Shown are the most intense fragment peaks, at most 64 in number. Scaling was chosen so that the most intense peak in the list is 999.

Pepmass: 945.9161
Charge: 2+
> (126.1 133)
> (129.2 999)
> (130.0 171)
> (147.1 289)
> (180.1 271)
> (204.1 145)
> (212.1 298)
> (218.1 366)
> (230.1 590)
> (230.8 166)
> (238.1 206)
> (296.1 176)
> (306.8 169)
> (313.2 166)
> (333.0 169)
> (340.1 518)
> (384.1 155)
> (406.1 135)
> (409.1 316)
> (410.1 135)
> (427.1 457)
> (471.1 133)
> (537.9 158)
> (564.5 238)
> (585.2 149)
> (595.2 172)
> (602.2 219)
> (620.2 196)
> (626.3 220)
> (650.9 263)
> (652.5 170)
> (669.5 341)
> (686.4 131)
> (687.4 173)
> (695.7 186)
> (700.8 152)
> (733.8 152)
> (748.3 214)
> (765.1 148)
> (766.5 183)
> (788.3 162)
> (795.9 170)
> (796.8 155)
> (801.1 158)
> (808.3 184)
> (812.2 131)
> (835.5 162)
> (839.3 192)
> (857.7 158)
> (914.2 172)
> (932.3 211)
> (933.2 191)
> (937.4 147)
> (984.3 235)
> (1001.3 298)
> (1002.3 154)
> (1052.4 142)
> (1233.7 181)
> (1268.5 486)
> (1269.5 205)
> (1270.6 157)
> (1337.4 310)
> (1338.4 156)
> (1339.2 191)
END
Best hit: AGTKS[Phospho]PAVS[Phospho]PSKASEDAK - 0.90 or AGT[Phospho]KSPAVS[Phospho]PSKASEDAK - 0.05
PTMs: phosphorylation on S5 and phosphorylation on S9
Chemical formula: C72H125N21O34P2
Calculated mass: 1889.8173 Da
Error: +0.2 ppm
Explained intensity: 43%
Backbone bonds with an ion: 8 of 17
Protein match: Beta-adducin (Add2, Q05764)
Position in protein: 610-627
Assigned peaks, taking the likeliest candidate:
129.2  b2 or y1-H2O
147.1  y1
212.1  b3-H2O
218.1  y2
230.1  b3
333.0  y3
340.1  b4-H2O
427.1  b5-H3PO4
595.2  b7-H3PO4
602.2  y6-H2O
620.2  y6
748.3  y7
788.3  b16-H3PO4²⁺
932.3  y9
1001.3  y10-H3PO4
1002.3  y10-H3PO4 13C
1268.5  y13-H3PO4
1269.5  y12
1270.6  y12 13C

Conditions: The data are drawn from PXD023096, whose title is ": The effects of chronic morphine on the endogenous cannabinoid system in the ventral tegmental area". The analysed material came from Rattus norvegicus. Recorded for this sample: strain: Sprague Dawley; material: ventral tegmental area tissue; extract: RIPA lysate, SDS-PAGE in-gel trypsin digest. The data come from Orbitrap Fusion Lumos. Fragment m/z values are accurate only to about 0.5.